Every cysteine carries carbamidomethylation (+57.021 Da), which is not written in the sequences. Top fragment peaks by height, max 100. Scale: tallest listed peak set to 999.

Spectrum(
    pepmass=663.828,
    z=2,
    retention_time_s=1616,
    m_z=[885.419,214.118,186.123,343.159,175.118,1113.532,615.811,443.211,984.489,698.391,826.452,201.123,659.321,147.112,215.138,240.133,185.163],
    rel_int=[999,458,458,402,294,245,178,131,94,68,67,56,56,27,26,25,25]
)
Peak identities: 175.12 is y1 +R | 659.32 is y5 | 885.42 is y7 +PE | 443.21 is y7(2+) | 984.49 is y8 +V | 1113.53 is y9 +E | 214.12 is b2 +NV | 343.16 is b3 +E | 186.12 is a2
Candidate: NVEVPEHFAER
Estimated confidence: 0.99
Runners-up: -
Molecular formula: C58H87N17O19 | Calculated mass: 1325.6364 Da | Intensity explained: 87% | Neutral mass: 1325.641 Da | Residues whose order the peaks leave open: N1-V2, P5-E6, H7-E10

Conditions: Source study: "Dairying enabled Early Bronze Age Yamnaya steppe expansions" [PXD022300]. Experimental condition: organism: Homo sapiens; material: dental calculus (ancient). Digested with trypsin. Data acquired on Q Exactive HF.